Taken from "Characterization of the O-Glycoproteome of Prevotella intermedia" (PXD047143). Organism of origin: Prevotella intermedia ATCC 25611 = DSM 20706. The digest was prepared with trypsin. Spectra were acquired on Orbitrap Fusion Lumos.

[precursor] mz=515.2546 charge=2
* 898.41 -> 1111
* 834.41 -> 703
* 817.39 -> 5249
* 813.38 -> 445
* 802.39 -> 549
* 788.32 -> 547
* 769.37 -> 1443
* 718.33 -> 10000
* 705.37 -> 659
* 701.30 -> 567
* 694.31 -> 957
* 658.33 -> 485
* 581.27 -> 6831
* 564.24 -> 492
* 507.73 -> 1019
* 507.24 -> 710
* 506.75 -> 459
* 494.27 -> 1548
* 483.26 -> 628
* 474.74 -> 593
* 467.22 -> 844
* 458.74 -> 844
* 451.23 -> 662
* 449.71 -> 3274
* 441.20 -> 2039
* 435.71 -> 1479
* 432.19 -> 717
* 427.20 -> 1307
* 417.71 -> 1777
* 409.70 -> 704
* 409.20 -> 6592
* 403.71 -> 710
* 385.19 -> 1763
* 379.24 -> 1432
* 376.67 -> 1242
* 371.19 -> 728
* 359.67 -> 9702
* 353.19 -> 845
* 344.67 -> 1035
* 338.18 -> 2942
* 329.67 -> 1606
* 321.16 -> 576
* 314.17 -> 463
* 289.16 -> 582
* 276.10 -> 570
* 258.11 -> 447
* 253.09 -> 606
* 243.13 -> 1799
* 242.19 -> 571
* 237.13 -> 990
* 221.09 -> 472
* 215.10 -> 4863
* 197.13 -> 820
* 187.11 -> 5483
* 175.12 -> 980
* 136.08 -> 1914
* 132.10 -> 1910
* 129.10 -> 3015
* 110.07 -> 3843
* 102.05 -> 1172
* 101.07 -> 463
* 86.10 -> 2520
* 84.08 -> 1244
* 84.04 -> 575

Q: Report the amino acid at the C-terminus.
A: It is leucine or isoleucine (L/I).

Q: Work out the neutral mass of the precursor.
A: The expression (m/z − 1.00728) × 2 evaluates to 1028.495 Da.

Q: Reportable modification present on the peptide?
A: Yes, the peptide bears oxidation on M5.

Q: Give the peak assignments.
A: 84.04 imm E-18, 84.08 imm K-17, 86.10 imm L/I, 101.07 imm Q, 102.05 imm E, 110.07 imm H, 132.10 y1, 242.19 b2, 243.13 y2-18, 321.16 b5^2, 371.19 y3-18, 376.67 b6-17^2, 379.24 b3, 385.19 b6^2, 441.20 b7-17^2, 449.71 b7^2, 483.26 precursor-64^2, 494.27 b4, 506.75 precursor-17^2, 705.37 b6-64, 769.37 b6, 788.32 y6, 834.41 b7-64, 898.41 b7

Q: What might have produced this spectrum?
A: KLHDM[Oxidation]QEI
Estimated probability: 99%
Probable co-eluting peptide: DVVHNEYR, charge 2, m/z 516.25; its peaks: 175.12 y1, 215.10 b2, 314.17 b3, 338.18 y2, 451.23 b4, 467.22 y3, 581.27 y4, 694.31 b6, 718.33 y5, 817.39 y6